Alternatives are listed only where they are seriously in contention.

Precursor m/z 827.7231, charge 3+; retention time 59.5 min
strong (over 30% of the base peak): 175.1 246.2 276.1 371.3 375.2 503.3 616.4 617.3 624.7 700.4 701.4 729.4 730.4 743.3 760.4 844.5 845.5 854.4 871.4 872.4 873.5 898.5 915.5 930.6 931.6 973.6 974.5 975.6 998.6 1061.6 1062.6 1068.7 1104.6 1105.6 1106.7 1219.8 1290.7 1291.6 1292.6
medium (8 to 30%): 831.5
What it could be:
1) KLETDISQM[+15.9949]QGEMEDILQEAR isolated at M+1: tentative, 40%
2) KLETDISQM[+15.9949]Q[+0.9840]GEMEDILQEAR: speculative, 35%
3) KLETDISQ[+0.9840]M[+15.9949]QGEMEDILQEAR: speculative, 5%
Protein: Myosin-2 (MYH2, Q9UKX2)
Position in protein: 1735-1755
Protein's organism: Homo sapiens
Fragment annotation, taking the likeliest candidate: {"y5": 616.4, "y7": 844.5, "y4": 503.3, "y8": 973.6, "y1": 175.1, "y9": 1104.6, "b6": 700.4, "b8": 915.5, "y6": 729.4, "y2": 246.2, "y11": 1290.7, "b8-17": 898.5, "b11^2": 624.7, "b3": 371.3, "y3": 375.2}

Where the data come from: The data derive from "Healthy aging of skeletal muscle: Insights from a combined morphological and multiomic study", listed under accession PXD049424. Origin (species): Homo sapiens. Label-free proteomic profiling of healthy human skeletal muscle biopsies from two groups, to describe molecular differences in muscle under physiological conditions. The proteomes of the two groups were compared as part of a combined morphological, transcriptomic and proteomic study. Experimental condition: material: skeletal muscle biopsy; clinical group: healthy (no neuromuscular disorder); extract: whole tissue protein lysate, tryptic digest. Proteins were proteolysed with trypsin. Spectra were acquired by HCD fragmentation; the instrument was Orbitrap Fusion Lumos. Fragments were measured at unit resolution, so match them within 0.5 m/z.